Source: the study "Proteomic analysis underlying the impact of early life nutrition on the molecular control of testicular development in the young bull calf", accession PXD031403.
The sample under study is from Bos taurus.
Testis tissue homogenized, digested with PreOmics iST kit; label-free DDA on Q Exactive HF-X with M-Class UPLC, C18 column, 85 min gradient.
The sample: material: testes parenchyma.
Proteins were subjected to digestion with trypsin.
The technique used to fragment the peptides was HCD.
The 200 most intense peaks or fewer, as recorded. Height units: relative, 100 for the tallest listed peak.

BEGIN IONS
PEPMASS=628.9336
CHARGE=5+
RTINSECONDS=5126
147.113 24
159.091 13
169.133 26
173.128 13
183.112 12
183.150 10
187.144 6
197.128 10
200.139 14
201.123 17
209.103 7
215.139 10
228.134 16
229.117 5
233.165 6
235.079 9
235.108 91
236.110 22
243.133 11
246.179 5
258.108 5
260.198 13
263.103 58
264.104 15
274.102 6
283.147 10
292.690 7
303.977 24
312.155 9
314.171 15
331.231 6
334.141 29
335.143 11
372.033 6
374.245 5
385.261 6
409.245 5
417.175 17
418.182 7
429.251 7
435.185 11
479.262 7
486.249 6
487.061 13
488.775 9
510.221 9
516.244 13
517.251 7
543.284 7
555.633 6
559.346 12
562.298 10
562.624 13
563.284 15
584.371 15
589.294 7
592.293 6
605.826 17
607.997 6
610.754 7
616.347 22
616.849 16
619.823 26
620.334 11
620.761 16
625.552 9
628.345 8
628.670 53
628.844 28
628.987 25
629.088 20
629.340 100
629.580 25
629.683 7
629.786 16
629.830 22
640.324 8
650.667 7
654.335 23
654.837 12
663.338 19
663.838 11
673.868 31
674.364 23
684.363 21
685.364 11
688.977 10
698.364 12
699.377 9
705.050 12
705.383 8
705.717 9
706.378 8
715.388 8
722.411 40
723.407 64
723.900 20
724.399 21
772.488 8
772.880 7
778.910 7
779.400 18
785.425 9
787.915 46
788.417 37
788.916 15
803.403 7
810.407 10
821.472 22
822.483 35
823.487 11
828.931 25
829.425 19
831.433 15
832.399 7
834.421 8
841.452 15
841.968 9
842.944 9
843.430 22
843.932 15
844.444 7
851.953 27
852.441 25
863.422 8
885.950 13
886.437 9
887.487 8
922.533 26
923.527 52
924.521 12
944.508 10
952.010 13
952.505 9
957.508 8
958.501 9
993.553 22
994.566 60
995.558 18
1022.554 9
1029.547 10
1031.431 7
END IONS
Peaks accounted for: 723.407 y12^2+, 787.915 y13^2+, 788.417 y13^2+ isotope, 673.868 y11^2+, 851.953 y14^2+, 619.823 b11^2+, 169.133 a2, 147.113 y1, 674.364 y11^2+ isotope, 654.335 b12-H2O^2+, 616.347 y10^2+, 843.430 y14-NH3^2+, 663.338 b12^2+, 779.400 y13-NH3^2+, 616.849 y10^2+ isotope, 563.284 b10^2+, 584.371 y5, 788.916 y13^2+ 2nd isotope, 843.932 y14-NH3^2+ isotope, 952.010 y16^2+, 159.091 W immonium, 698.364 b6, 654.837 b12-H2O^2+ isotope, 705.050 y18^3+, 663.838 b12^2+ isotope, 197.128 b2, 952.505 y16^2+ isotope, 312.155 b3, 842.944 y14-H2O^2+, 705.717 y18^3+ 2nd isotope, 705.383 y18^3+ isotope, 778.910 y13-H2O^2+, 292.690 y5^2+, 486.249 b8^2+, 374.245 y3, 246.179 y2
Candidate: PVDLSK[Carboxymethyl]WSGPLSLQEVDERPQHPLQVK, probability 0.70
Observed mass: 3139.632 Da